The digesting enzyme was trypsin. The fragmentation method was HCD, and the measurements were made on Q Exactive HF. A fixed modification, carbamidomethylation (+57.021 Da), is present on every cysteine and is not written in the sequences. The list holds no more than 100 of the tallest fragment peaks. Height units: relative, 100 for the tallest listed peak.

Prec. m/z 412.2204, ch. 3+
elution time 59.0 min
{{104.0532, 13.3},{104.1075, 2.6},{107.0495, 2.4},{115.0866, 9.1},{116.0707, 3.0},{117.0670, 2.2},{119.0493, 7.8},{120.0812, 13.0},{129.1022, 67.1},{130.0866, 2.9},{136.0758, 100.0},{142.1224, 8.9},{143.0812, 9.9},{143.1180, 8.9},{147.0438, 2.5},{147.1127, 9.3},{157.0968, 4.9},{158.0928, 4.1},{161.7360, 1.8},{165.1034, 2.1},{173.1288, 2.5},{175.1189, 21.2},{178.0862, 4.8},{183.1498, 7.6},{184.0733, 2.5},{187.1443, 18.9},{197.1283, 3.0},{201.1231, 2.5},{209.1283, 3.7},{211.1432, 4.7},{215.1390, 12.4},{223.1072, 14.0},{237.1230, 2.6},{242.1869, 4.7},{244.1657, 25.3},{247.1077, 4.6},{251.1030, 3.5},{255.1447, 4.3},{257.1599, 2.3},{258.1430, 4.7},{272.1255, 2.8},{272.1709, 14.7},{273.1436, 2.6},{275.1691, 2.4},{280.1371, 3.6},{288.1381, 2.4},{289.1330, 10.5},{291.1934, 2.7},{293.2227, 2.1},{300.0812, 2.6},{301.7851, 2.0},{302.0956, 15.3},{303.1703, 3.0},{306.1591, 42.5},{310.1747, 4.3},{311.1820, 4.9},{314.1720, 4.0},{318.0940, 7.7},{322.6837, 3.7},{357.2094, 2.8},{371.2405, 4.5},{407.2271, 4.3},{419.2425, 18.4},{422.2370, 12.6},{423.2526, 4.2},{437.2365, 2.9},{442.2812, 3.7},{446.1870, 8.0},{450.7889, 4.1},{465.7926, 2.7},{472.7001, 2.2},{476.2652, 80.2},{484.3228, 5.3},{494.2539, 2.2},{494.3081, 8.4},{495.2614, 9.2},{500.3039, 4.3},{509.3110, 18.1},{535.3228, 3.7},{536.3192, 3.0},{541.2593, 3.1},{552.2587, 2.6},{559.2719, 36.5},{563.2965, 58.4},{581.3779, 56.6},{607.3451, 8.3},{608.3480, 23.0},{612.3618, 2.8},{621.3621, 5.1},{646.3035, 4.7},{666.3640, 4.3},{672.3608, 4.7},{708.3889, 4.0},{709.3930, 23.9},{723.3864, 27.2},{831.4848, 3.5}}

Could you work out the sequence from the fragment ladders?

A neutral mass of 1233.639 Da follows from the precursor at m/z 412.2204 with charge 3+.

The y-ion series, read from the C-terminus, with a start of 19.018 (water plus a proton):
y1 175.1189: +156.1011 = R
y2 306.1591: +131.0402 = M
y3 419.2425: +113.0834 = L/I
y4 476.2652: +57.0227 = G
y5 563.2965: +87.0313 = S
Intact peptide (MH+) less the final y ion: 671.35 = an unassigned stretch

b-ion ladder, read starting at the N-terminus, from a single proton (1.007):
b2 242.1869: +241.1796 = possibly K + L/I
b3 357.2094: +115.0225 = D
b5 559.2719: +202.0625 = possibly A + M, or D + S
b6 672.3608: +113.0889 = L/I

The steps fix (241.1796 Da)D(202.0625 Da)LSGLMR, where a mass stands for residues that they leave open. I and L are not distinguished.

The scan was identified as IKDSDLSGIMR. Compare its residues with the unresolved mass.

241.1796: IK, 241.179 by calculation
202.0625: SD, 202.059 by calculation
Calculated mass 1233.639 Da; observed 1233.639 Da.

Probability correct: 98%
Peaks accounted for: 476.2652 -> y4; 563.2965 -> y5; 306.1591 -> y2; 559.2719 -> b5; 175.1189 -> y1; 419.2425 -> y3; 104.0532 -> imm M; 289.1330 -> y2-NH3; 446.1870 -> int(KDSD); 318.0940 -> int(DSD); 672.3608 -> b6; 258.1430 -> int(LSG); 242.1869 -> b2; 158.0928 -> y1-NH3; 280.1371 -> b5++; 541.2593 -> b5-H2O; 357.2094 -> b3; 273.1436 -> y5-H2O++; 300.0812 -> int(DSD-H2O)
Looks chimeric with: VGMIFQK (2+), giving 147.1127 -> y1; 157.0968 -> b2; 275.1691 -> y2; 288.1381 -> b3; 422.2370 -> y3; 535.3228 -> y4; 666.3640 -> y5; 723.3864 -> y6